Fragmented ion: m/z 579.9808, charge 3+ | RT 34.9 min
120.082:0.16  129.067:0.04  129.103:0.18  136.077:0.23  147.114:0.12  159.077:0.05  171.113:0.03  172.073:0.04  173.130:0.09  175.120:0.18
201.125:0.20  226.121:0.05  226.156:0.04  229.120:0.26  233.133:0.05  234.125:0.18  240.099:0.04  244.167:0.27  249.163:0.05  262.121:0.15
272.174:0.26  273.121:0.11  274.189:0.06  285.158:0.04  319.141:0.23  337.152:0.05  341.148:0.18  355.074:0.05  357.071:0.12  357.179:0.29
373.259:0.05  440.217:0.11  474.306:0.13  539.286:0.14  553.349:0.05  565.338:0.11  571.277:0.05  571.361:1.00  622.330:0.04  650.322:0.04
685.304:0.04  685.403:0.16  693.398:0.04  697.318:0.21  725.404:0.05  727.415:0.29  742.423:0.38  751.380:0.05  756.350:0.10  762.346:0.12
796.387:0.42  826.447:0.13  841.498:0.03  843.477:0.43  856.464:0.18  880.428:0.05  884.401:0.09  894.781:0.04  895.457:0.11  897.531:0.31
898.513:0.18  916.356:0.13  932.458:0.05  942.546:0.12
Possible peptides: {"VEQPQDVVTGNPTVVR": "99%"}
Theoretical neutral mass: 1736.9057 Da; Mass error: +8.5 ppm; Bonds covered: 12 of 15; Protein's organism: Homo sapiens; Measured neutral mass: 1736.921 Da; Order not shown by the fragments: V1-E2, P4-D6
Fragment ions:
y1	175.120
y2	274.189
y3	373.259
y4	474.306
y5	571.361
y6	685.403
y7	742.423
y8	843.477
y9	942.546
b2	229.120
b3	357.179
b6	697.318
b7	796.387
b8	895.457
y5-H2O	553.349
y7-NH3	725.404
y8-NH3	826.447
a2	201.125
internal-TG	159.077
internal-GN	172.073
internal-QP	226.121
internal-TGN	273.121
internal-PQD	341.148
internal-PQDV	440.217
internal-PQDVV	539.286

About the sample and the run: The sample under study is from Homo sapiens. Proteins were cut into peptides with trypsin. Fragmentation = HCD.